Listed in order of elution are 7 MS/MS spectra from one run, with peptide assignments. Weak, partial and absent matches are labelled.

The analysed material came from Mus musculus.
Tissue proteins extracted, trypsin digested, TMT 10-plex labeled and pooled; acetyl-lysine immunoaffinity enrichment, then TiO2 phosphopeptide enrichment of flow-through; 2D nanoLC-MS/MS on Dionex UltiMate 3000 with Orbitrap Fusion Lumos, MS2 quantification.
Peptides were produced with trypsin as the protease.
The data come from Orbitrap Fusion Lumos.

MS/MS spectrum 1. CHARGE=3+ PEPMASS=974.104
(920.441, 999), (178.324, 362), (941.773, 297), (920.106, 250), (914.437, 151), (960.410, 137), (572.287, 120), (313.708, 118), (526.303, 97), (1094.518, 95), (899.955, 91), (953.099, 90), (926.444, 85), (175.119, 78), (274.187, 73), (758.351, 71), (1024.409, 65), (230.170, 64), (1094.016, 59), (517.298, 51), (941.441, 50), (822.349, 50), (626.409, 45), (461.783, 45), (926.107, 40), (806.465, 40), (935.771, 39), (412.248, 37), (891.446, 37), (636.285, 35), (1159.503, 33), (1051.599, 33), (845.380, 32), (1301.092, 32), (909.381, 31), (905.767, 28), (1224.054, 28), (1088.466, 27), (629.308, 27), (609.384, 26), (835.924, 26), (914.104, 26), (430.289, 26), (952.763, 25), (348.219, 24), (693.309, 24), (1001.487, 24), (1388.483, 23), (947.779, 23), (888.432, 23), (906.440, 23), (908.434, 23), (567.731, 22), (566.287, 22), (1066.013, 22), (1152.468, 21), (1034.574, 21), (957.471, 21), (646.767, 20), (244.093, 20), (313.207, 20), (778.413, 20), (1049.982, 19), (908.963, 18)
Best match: [TMT6plex]-M[Oxidation]GSDGESDQASATSSDEVQS[Phospho]PVRVR
Posterior probability: 0.99
Mods: a TMT 6/10/11-plex tag on the N-terminus, oxidation on M1 and phosphorylation on S20; Calculated mass: 2919.2756 Da; Cleavages seen: 10 of 24; Precursor neutral mass: 2919.290 Da
Annotation: 175.119 y1, 230.170 whole tag, 274.187 y2, 313.708 y5^2+, 348.219 y6-98^2+, 412.248 y7-98^2+, 430.289 y3, 461.783 y8-98^2+, 526.303 y9-98^2+, 566.287 y9-18^2+, 572.287 b4-64, 609.384 y5-17, 626.409 y5, 629.308 b5-64, 636.285 b4, 693.309 b5, 758.351 b6-64, 822.349 b6, 835.924 y16-98^2+, 845.380 b7-64, 899.955 y17-98^2+, 909.381 b7, 941.441 precursor-98^3+, 952.763 precursor-64^3+, 957.471 y18-98^2+, 960.410 b8-64, 1024.409 b8, 1049.982 y19^2+, 1051.599 y9-98, 1088.466 b9-64, 1094.016 y21-98^2+, 1094.518 y21-98^2+ 13C, 1152.468 b9, 1159.503 b10-64

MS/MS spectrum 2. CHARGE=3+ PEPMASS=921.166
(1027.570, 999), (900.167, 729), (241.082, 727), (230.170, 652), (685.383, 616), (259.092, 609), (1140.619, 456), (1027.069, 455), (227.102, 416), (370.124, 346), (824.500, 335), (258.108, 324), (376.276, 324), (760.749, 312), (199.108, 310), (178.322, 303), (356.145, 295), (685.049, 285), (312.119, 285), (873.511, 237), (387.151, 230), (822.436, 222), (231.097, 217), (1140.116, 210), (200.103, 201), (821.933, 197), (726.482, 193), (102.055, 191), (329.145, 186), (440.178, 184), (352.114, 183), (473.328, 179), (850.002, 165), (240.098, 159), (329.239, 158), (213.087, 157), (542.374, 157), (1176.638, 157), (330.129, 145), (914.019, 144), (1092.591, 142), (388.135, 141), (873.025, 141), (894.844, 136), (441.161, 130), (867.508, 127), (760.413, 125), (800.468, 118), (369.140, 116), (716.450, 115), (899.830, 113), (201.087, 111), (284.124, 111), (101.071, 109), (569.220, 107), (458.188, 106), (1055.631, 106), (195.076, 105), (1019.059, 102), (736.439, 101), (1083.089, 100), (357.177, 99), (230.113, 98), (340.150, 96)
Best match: [TMT6plex]-VTGVNK[TMT6plex]Y[Phospho]GVGEPLESM[Oxidation]AVK[TMT6plex]
Posterior probability: 0.55
Precursor neutral mass: 2760.476 Da
Annotation: 102.055 immonium E, 230.170 whole tag, 329.239 b1, 376.276 y1, 716.450 y5-64, 821.933 b11^2+, 822.436 b11^2+ 13C, 899.830 precursor-64^3+, 1055.631 y8-64

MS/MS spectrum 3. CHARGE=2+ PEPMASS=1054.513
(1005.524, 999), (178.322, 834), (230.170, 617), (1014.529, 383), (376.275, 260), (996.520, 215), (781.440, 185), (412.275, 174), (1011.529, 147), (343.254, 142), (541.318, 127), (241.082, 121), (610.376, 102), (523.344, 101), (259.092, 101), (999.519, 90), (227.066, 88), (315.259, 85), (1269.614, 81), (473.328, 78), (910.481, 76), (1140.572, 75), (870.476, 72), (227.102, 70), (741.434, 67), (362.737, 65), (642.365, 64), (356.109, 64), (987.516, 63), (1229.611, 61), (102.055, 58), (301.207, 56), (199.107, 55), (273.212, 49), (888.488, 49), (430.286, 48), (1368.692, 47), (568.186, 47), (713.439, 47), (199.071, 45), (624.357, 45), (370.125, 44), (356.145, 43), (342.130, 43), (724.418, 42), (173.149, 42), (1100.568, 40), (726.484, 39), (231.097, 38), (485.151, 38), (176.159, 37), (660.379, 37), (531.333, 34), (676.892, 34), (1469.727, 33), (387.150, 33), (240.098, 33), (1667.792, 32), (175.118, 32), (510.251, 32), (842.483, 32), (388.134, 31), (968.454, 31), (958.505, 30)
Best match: [TMT6plex]-LS[Phospho]ETVEETEGNSFK[TMT6plex]
Posterior probability: 0.95
Mods: a TMT 6/10/11-plex tag on the N-terminus, phosphorylation on S2 and a TMT 6/10/11-plex tag on K14; Calculated mass: 2107.0128 Da; Cleavages seen: 13 of 13; Precursor neutral mass: 2107.011 Da
Annotation: 102.055 immonium E, 230.170 whole tag, 231.097 internal-ET, 241.082 internal-EE-18, 259.092 internal-EE, 315.259 a1, 343.254 b1, 376.275 y1, 412.275 b2-98, 510.251 b2, 523.344 y2, 541.318 b3-98, 610.376 y3, 642.365 b4-98, 724.418 y4, 741.434 b5-98, 781.440 y5, 870.476 b6-98, 910.481 y6, 968.454 b6, 999.519 b7-98, 1005.524 precursor-98^2+, 1011.529 y7, 1100.568 b8-98, 1140.572 y8, 1229.611 b9-98, 1269.614 y9, 1368.692 y10, 1469.727 y11, 1667.792 y13-98

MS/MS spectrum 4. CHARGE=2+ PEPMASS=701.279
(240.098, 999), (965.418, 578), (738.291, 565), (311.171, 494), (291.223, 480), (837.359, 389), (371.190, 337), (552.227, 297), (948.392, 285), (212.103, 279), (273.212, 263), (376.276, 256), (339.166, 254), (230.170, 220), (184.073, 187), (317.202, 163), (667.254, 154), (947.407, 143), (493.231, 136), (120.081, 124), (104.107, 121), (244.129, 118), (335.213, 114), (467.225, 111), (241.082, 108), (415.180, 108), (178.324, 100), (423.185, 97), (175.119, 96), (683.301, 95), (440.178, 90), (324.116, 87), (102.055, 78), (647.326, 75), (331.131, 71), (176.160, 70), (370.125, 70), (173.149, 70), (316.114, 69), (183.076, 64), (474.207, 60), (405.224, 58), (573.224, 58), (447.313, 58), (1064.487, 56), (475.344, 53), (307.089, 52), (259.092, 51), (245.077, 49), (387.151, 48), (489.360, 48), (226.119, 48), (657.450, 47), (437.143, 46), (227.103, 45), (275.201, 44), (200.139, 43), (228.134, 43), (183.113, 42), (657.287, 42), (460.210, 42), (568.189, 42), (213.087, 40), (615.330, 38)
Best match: [Acetyl]-AS[Phospho]GVQVADEVC[Methylthio]R
Posterior probability: 0.99
Mods: acetylation on the N-terminus, phosphorylation on S2 and methylthio (MMTS) blocking on C11; Calculated mass: 1400.5466 Da; Cleavages seen: 9 of 11; Precursor neutral mass: 1400.543 Da
Annotation: 102.055 immonium E, 175.119 y1, 183.076 b2-98, 200.139 internal-VQ-28, 228.134 internal-VQ, 240.098 b3-98, 245.077 internal-DE, 307.089 y2-17, 316.114 internal-ADE, 324.116 y2, 339.166 b4-98, 415.180 internal-VADE, 423.185 y3, 437.143 b4, 467.225 b5-98, 474.207 y8-18^2+, 552.227 y4, 667.254 y5, 738.291 y6, 837.359 y7, 947.407 y8-18, 948.392 y8-17, 965.418 y8, 1064.487 y9

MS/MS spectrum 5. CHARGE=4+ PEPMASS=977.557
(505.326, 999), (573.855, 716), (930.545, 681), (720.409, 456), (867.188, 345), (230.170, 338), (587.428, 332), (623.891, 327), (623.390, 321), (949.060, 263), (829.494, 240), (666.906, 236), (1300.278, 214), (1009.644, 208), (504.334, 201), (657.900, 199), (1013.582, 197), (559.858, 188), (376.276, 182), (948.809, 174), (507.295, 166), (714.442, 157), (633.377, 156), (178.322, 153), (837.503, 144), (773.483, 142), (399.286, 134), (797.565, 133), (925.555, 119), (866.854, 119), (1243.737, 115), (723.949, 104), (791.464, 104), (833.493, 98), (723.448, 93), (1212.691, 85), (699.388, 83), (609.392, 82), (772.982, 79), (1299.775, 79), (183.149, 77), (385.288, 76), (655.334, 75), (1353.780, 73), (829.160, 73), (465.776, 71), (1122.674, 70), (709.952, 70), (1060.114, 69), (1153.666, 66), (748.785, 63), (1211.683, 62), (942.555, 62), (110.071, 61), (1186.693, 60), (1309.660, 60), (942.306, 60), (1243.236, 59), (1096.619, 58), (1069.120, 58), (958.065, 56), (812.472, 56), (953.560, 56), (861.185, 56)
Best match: [TMT6plex]-K[TMT6plex]PLPDHVSIVEPK[TMT6plex]DEILPTT[Phospho]PISEQK[TMT6plex]
Posterior probability: 0.98
Mods: a TMT 6/10/11-plex tag on the N-terminus, a TMT 6/10/11-plex tag on K1, a TMT 6/10/11-plex tag on K13, phosphorylation on T20 and a TMT 6/10/11-plex tag on K26; Calculated mass: 3906.1930 Da; Cleavages seen: 18 of 25; Precursor neutral mass: 3906.199 Da
Annotation: 110.071 immonium H, 230.170 whole tag, 376.276 y1, 399.286 b3^2+, 465.776 y6^2+, 504.334 y2, 505.326 b5^2+, 507.295 y7-98^2+, 573.855 b6^2+, 587.428 b1, 623.390 b7^2+, 623.891 b7^2+ 13C, 633.377 y3, 655.334 y9^2+, 657.900 b8-18^2+, 666.906 b8^2+, 699.388 internal-EPK[TMT6plex]D, 714.442 b9-18^2+, 720.409 y4, 723.448 b9^2+, 723.949 b9^2+ 13C, 772.982 b10^2+, 773.483 b10^2+ 13C, 791.464 b15^3+, 797.565 b3, 812.472 internal-PK[TMT6plex]DEI, 829.160 b16^3+, 833.493 y5, 837.503 b11^2+, 866.854 b17^3+, 867.188 b17^3+ 13C, 925.555 internal-PK[TMT6plex]DEIL, 930.545 y6, 1009.644 b5, 1013.582 y7-98, 1186.693 b15^2+, 1211.683 y9-98, 1212.691 y9-98 13C, 1243.236 b16^2+, 1243.737 b16^2+ 13C, 1299.775 b17^2+, 1300.278 b17^2+ 13C, 1309.660 y9

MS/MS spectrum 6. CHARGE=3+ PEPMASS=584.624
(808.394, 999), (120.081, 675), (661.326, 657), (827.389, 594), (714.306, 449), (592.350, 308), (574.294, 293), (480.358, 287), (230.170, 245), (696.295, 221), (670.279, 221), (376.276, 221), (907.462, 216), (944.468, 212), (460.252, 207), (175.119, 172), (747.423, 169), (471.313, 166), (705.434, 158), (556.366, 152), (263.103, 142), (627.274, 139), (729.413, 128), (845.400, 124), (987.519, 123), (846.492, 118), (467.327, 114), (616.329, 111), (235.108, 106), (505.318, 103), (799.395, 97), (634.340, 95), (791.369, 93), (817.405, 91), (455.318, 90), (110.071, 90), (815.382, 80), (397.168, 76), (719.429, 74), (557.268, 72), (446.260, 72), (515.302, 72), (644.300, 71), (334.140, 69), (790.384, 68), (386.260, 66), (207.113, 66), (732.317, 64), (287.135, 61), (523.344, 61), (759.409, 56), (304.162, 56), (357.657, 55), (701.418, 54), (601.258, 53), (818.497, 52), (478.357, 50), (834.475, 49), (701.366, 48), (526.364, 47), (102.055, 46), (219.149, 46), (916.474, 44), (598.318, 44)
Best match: [TMT6plex]-S[Phospho]FTSLVFSNGVER
Posterior probability: 0.99
Mods: a TMT 6/10/11-plex tag on the N-terminus and phosphorylation on S1; Calculated mass: 1750.8494 Da; Cleavages seen: 9 of 12; Precursor neutral mass: 1750.850 Da
Annotation: 102.055 immonium E, 120.081 immonium F, 175.119 y1, 207.113 internal-FS-28, 230.170 whole tag, 235.108 internal-FS, 287.135 y2-17, 304.162 y2, 397.168 b1, 446.260 b2-98, 460.252 y4, 557.268 y5-17, 574.294 y5, 627.274 b3-18, 634.340 b4-98, 644.300 y6-17, 661.326 y6, 714.306 b4-18, 732.317 b4, 747.423 b5-98, 790.384 y7-18, 791.369 y7-17, 808.394 y7, 817.405 a5, 827.389 b5-18, 845.400 b5, 846.492 b6-98, 907.462 y8, 916.474 a6, 944.468 b6

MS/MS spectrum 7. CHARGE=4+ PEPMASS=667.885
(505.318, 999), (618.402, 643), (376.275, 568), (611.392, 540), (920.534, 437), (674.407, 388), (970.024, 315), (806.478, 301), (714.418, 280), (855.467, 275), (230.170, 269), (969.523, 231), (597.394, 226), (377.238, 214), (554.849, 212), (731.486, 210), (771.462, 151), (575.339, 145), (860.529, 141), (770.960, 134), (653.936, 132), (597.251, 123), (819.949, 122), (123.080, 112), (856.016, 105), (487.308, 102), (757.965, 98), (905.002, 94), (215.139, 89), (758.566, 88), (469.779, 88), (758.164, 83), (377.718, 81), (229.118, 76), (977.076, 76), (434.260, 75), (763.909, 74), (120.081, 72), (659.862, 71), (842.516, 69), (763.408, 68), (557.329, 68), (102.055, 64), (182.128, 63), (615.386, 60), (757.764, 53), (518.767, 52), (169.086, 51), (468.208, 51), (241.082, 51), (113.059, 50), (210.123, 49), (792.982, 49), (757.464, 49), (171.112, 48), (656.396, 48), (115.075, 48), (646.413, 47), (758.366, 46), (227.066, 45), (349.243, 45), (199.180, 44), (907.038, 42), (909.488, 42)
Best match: [TMT6plex]-FPTVPTK[TMT6plex]S[Phospho]ELAVEILEK[TMT6plex]
Posterior probability: 0.95
Mods: a TMT 6/10/11-plex tag on the N-terminus, a TMT 6/10/11-plex tag on K7, phosphorylation on S8 and a TMT 6/10/11-plex tag on K17; Calculated mass: 2667.5109 Da; Cleavages seen: 13 of 16; Precursor neutral mass: 2667.511 Da
Annotation: 102.055 immonium E, 120.081 immonium F, 171.112 internal-AV, 229.118 internal-VE, 230.170 whole tag, 349.243 a1, 376.275 y1, 377.238 b1, 487.308 y2-18, 505.318 y2, 557.329 b3-18, 575.339 b3, 615.386 b7^2+, 618.402 y3, 646.413 a4, 656.396 b4-18, 674.407 b4, 714.418 b9-98^2+, 731.486 y4, 763.408 b9^2+, 763.909 b9^2+ 13C, 770.960 b10-98^2+, 771.462 b5, 806.478 b11-98^2+, 819.949 b10^2+, 842.516 y5-18, 855.467 b11^2+, 856.016 b12-98^2+, 860.529 y5, 905.002 b12^2+, 920.534 b13-98^2+, 969.523 b13^2+, 970.024 b13^2+ 13C, 977.076 b14-98^2+